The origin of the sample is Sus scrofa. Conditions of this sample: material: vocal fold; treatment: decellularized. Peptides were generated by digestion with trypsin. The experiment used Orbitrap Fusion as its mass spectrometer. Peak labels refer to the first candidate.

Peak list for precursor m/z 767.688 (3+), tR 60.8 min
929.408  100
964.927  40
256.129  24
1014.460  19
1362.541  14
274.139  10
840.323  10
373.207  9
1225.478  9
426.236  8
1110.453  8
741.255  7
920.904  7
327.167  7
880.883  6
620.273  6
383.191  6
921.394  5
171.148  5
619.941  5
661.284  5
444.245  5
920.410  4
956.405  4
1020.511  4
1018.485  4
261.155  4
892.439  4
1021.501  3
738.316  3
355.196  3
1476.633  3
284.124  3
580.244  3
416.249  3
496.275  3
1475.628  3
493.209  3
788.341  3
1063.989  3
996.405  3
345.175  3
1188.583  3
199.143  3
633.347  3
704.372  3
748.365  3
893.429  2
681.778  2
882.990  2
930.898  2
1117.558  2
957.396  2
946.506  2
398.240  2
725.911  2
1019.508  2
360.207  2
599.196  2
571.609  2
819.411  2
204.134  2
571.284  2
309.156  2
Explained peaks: 204.134 is y2; 261.155 is y3; 493.209 is y5; 580.244 is y6; 741.255 is y7; 840.323 is y8; 996.405 is y10; 1110.453 is y11; 1225.478 is y12; 1362.541 is y13; 681.778 is y13^2; 1475.628 is y14; 738.316 is y14^2; 880.883 is y17^2; 929.408 is y18^2; 964.927 is y19^2; 1014.460 is y20^2; 1063.989 is y21^2; 274.139 is b3; 373.207 is b4; 444.245 is b5; 920.410 is y18-H2O^2; 956.405 is y19-NH3^2; 256.129 is b3-H2O; 355.196 is b4-H2O; 426.236 is b5-H2O; 416.249 is a5; 171.148 is int(VV-CO); 199.143 is int(VV); 284.124 is int(PGE); 383.191 is int(PGEV); 496.275 is int(PGEVL); 920.904 is y18-H2O^2+i; 1476.633 is y14+i
Possible identities:
1. SSVVAPGEVLHDNGVVC[Carboxymethyl]SC[Carboxymethyl]AGGK (prob. 99%)
Mods: carboxymethylation on C17 and carboxymethylation on C19
Monoisotopic mass: 2300.0413 Da
Explained intensity: 79%
Backbone bonds with an ion: 16 of 22
From protein: Mucin 5B, oligomeric mucus/gel-forming (MUC5B, A0A8W4FBP7)
Measured neutral mass: 2300.042 Da
Order not shown by the fragments: G7-V9, G14-V15, C19-A20, G22-K23